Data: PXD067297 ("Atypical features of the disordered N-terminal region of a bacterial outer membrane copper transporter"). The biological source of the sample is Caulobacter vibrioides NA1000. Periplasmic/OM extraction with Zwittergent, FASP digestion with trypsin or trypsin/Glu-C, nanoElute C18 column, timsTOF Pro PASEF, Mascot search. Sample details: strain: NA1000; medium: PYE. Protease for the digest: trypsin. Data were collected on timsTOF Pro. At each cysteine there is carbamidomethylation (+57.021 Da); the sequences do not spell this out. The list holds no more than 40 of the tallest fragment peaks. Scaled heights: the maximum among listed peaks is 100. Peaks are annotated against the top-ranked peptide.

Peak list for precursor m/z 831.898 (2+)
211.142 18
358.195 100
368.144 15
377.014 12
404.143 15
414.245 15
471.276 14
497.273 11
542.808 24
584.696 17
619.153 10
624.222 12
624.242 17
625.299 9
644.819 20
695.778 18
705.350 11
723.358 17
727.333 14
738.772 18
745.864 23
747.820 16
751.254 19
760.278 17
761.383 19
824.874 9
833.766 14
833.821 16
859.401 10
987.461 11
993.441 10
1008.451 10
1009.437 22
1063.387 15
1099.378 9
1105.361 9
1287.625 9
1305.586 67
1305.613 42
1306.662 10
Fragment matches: 358.20 [y3], 1305.61 [b13], 723.36 [y14-NH3(2+)], 471.28 [y4], 1008.45 [b10]
Matches:
#1 EAIAAGHDQDPSIPLE [doubtful]
Precursor neutral mass: 1661.781 Da